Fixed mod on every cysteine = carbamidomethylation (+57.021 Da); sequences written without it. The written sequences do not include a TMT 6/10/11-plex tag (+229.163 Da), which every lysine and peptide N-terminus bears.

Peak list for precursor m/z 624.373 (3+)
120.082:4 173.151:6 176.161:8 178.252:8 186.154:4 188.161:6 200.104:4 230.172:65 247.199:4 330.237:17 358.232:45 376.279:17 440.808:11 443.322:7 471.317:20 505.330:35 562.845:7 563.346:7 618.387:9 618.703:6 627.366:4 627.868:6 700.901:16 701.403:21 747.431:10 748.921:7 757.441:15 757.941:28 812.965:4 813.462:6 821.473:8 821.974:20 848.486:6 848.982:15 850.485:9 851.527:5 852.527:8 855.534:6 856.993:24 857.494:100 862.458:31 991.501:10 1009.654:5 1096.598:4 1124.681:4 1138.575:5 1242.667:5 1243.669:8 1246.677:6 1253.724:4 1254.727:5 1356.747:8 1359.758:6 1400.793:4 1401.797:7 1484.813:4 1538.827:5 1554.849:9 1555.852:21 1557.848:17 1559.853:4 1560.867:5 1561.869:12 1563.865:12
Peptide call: QIFEDEFKK (very strong)
Backbone bonds with an ion: 8 of 8; Protein match: GerMN domain-containing protein (Dhaf_0896, B8FY72); Protein positions: 251-259; Taxon: Desulfitobacterium hafniense; Measured neutral mass: 1870.097 Da
Matched peaks: 120.082 imm(F); 230.172 cleaved tag; 330.237 a1; 358.232 b1; 376.279 y1; 440.808 y3(2+); 443.322 a2; 471.317 b2; 505.330 y4(2+); 562.845 y5(2+); 563.346 y5(2+) isotope; 618.387 b3; 618.703 parent-NH3(3+); 627.366 y6(2+); 627.868 y6(2+) isotope; 700.901 y7(2+); 701.403 y7(2+) isotope; 747.431 b4; 757.441 y8(2+); 862.458 b5; 991.501 b6; 1009.654 y4; 1124.681 y5; 1138.575 b7; 1253.724 y6; 1254.727 y6 isotope; 1400.793 y7; 1401.797 y7 isotope

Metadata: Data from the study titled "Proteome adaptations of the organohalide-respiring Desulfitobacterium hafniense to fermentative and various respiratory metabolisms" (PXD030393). Origin (species): Desulfitobacterium hafniense DCB-2. Conditions of this sample: strain: DCB-2; material: cells; extract: OFF-Gel peptide fraction; fraction: 03. Cleavage enzyme: trypsin. Fragment spectra were generated by HCD and measured on Orbitrap Fusion Lumos.